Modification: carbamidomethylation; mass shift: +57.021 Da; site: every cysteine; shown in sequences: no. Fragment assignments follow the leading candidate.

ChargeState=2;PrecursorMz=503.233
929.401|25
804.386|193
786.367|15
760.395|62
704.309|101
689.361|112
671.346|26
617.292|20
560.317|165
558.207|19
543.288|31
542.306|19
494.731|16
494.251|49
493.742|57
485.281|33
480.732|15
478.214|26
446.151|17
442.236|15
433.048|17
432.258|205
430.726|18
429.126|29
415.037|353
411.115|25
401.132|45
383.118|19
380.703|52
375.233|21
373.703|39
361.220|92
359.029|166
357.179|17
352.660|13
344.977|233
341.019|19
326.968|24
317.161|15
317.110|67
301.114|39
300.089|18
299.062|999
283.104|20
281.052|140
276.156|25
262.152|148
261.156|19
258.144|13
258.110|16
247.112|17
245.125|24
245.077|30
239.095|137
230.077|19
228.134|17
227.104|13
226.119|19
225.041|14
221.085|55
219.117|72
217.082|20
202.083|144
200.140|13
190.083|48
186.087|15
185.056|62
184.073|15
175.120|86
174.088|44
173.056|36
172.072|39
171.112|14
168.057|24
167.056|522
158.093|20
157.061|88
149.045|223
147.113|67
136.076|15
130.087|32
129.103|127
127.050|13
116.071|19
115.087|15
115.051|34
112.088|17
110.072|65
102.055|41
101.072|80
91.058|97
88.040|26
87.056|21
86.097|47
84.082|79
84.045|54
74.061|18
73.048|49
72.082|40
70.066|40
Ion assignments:
175.120 → y1
262.152 → y2
361.220 → y3
432.258 → y4
560.317 → y5
689.361 → y6
804.386 → y7
202.083 → b2
317.110 → b3
446.151 → b4
158.093 → y1-NH3
245.125 → y2-NH3
542.306 → y5-H2O
543.288 → y5-NH3
671.346 → y6-H2O
184.073 → b2-H2O
185.056 → b2-NH3
429.126 → b4-NH3
174.088 → a2
258.144 → internal AVS
72.082 → imm. V
84.045 → imm. E-H2O
87.056 → imm. N
88.040 → imm. D
101.072 → imm. Q
102.055 → imm. E
112.088 → imm. R-NH3
Hits:
* SNDEQAVSR - firm
Calculated monoisotopic mass: 1004.4523 Da
Matched intensity: 27%
Bonds covered: 7 of 8
Protein's organism: Saccharomyces cerevisiae
Precursor neutral mass: 1004.451 Da

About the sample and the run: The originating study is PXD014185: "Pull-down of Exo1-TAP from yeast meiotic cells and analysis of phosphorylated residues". Taxonomy: Saccharomyces cerevisiae. Experimental condition: strain: VBD2070; material: meiotic cells; genotype: ndt80 deletion, Exo1-TAP, inducible CDC5; treatment: CDC5 induction; time: 8 h 15 min in meiosis (1 h 15 min after CDC5 induction); medium: sporulation medium; extract: Exo1-TAP pull-down, excised gel band. Enzymatic digestion was performed using trypsin. These are HCD spectra acquired on Q Exactive HF-X.